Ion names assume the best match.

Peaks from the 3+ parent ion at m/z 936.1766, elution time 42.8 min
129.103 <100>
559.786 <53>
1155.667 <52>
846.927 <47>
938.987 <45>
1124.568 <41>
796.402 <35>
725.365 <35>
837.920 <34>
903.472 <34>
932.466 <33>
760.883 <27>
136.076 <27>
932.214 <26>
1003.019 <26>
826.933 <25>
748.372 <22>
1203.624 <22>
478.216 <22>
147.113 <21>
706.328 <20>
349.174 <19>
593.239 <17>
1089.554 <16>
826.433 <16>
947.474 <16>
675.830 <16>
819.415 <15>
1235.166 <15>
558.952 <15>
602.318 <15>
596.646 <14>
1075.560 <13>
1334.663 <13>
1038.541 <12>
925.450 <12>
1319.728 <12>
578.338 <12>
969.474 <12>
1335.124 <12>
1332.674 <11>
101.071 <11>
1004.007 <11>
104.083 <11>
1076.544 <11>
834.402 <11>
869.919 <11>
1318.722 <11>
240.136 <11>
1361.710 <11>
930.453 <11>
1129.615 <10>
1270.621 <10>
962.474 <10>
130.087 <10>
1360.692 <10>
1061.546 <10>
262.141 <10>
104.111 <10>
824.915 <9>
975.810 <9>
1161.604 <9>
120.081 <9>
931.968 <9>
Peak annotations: 147.113 = y1 +K, 1155.667 = y11, 578.338 = y11²⁺, 1318.722 = y12 +Y, 962.474 = b8, 1061.546 = b9 +V, 1360.692 = b12 +VAE, 826.433 = b14²⁺ +KY, 129.103 = y1-H2O, 130.087 = y1-NH3, 101.071 = immonium Q, 136.076 = immonium Y, 826.933 = b14²⁺ M+1, 1319.728 = y12 M+1
Best candidate: (-17.03)-QVKPNPWEVVAEKYPEGTILEGVIK
Confidence in the match: 90%
Formula: C131H204N30O38
Calculated monoisotopic mass: 2805.4953 Da
Error: +4.5 ppm
Share of listed intensity explained: 26%
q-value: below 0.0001
Protein's organism: Nitratidesulfovibrio vulgaris
Probable second peptide in the scan: RAFRETLEDTMVAATLAQAGDYEGAKQILDESDK, charge 4, m/z 936.47; its peaks: 262.141 = y2, 349.174 = y3, 478.216 = y4, 706.328 = y6, 819.415 = y7, 947.474 = y8, 1075.560 = y9, 1203.624 = y11, 1332.674 = y12

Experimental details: The study covers Nitratidesulfovibrio vulgaris str. Hildenborough and Methanococcus maripaludis S2. Experimental condition: material: whole cells; medium: CCMA medium, anaerobic, 37 °C; time: stationary phase. Digestion was done with trypsin. Measured on Orbitrap Exploris 480 (HCD).